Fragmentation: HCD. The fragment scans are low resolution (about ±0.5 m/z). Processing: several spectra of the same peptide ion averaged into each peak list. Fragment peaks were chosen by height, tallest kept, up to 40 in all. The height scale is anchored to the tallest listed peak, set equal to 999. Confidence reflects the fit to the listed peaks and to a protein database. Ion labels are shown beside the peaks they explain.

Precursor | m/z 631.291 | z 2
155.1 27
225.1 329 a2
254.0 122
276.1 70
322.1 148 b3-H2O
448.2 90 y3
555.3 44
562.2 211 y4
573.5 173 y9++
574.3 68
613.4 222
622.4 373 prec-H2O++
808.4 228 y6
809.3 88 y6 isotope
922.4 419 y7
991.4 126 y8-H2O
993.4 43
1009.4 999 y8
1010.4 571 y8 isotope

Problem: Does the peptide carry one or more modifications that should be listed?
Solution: Yes, this peptide has carbamidomethylation on C8.

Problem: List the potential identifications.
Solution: DHSNFVNC[+57.0215]IR - 0.99

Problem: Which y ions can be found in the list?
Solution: y3, y4, y6, y7, y8 and y9.

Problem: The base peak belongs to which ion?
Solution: m/z 1009.4 = y8; the last 8 residues (SNFVNCIR), charge 1+.